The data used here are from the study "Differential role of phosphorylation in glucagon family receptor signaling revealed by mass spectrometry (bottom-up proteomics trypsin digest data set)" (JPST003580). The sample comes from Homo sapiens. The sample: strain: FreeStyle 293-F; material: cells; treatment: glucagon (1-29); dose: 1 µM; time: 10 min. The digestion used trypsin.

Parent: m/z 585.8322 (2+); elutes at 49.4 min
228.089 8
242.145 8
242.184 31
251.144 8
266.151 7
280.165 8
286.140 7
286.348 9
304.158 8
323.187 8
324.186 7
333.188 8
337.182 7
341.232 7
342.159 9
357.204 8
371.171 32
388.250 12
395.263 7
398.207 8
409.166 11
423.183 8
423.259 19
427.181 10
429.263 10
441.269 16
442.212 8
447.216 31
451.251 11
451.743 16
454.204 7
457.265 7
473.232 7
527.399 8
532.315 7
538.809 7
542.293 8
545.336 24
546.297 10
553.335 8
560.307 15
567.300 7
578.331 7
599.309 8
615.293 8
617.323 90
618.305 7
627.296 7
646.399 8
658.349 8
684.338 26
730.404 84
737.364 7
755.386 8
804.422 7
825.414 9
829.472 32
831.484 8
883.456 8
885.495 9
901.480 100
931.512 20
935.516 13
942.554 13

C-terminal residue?
K (lysine).

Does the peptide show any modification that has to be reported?
No reportable modification.

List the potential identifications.
EVLVLGLDGAGK (90%)

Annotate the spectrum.
447.22: y5
617.32: y7 +GL
730.40: y8 +L
829.47: y9 +V
942.55: y10 +L
441.27: b4
542.29: y6-H2O
599.31: y7-H2O
324.19: b3-H2O
423.26: b4-H2O
286.14: internal GLD

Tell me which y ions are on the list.
y5, y7, y8, y9 and y10.